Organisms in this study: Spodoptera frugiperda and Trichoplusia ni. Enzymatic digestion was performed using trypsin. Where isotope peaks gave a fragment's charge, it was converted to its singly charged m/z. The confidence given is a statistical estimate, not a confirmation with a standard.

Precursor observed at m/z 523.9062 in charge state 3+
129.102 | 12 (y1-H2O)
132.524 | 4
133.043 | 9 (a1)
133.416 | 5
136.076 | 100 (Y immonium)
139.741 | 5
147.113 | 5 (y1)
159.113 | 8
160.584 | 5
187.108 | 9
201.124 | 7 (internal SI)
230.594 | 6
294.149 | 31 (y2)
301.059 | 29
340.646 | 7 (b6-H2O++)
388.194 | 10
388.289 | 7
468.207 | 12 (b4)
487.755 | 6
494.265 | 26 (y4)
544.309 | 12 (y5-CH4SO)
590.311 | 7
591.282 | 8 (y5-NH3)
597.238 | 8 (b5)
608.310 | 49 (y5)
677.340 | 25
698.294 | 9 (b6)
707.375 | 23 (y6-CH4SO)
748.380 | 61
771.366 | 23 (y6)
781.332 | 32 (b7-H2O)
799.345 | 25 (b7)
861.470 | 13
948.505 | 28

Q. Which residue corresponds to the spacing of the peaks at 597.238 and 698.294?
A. The gap is 101.056, which matches threonine (T), residue mass 101.048.

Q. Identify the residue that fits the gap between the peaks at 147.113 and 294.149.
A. The peaks are 147.036 apart, matching methionine (M) with oxidation with residue mass 147.035.

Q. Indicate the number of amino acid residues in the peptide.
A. The peptide has 13 residues.

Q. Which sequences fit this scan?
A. C[Carbamidomethyl]GIHETTYNSIM[Oxidation]K - 99%

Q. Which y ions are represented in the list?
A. y1, y2, y4, y5 and y6.

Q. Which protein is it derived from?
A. Actin-5C (LOC118264039, A0A9R0EGB1, Spodoptera frugiperda), residues 273 to 285; it is shared, with other genes numbering 1.

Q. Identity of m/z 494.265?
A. At m/z 494.265 the ion is y4, which denotes the last 4 residues (SIMK), charge 1+.